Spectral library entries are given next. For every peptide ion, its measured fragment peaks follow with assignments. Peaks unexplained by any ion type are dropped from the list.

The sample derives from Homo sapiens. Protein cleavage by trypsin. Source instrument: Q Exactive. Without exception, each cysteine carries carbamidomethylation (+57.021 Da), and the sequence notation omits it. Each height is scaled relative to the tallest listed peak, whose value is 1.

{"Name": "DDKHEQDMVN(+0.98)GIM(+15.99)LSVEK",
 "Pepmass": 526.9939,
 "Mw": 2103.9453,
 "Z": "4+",
 "peak_list": [[101.072,0.25,"immonium Q"],[102.055,0.29,"immonium E"],[104.053,0.34,"immonium M"],[110.071,0.15,"immonium H"],[129.102,0.93,"y1-H2O"],[130.087,0.55,"y1-NH3"],[147.113,1.00,"y1"],[159.113,0.15,"int(SV-CO)"],[187.107,0.14,"int(SV)"],[201.123,0.16,"int(LS)"],[233.131,0.19,"int(IM(+15.99)-CO)"],[258.145,0.59,"y2-H2O"],[261.126,0.16,"int(IM(+15.99))"],[276.156,0.46,"y2"],[329.692,0.35,"y6-CH4SO++"],[361.690,0.14,"y6++"],[375.225,0.34,"y3"],[434.675,0.28,"b7++"],[462.255,0.64,"y4"],[500.195,0.29,"b8++"],[504.264,0.16,"y9++"],[510.994,0.14,"p-CH4SO++++"],[549.726,0.16,"b9++"],[575.340,0.85,"y5"],[607.248,0.25,"b10++"],[626.754,0.13,"b11-H2O++"],[635.754,0.37,"b11++"],[658.378,0.46,"y6-CH4SO"],[722.374,0.81,"y6"],[868.349,0.14,"b7"],[1270.486,0.14,"b11"]]}
Match confidence: 95%

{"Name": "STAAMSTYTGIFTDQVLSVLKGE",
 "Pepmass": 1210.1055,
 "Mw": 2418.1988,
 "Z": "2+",
 "peak_list": [[171.076,0.14,"b2-H2O"],[242.114,0.54,"b3-H2O"],[242.185,0.43,"int(LK)"],[260.123,0.58,"b3"],[313.150,0.40,"b4-H2O"],[331.160,0.99,"b4"],[333.177,1.00,"y3"],[446.259,0.60,"y4"],[462.203,0.47,"b5"],[545.326,0.15,"y5"],[632.363,0.49,"y6"],[745.446,0.19,"y7"],[1188.631,0.16,"y11"],[1335.719,0.36,"y12"],[1505.799,0.14,"y14"],[1506.815,0.17,"y14 iso1"],[1606.862,0.18,"y15"]]}
Match confidence: 99%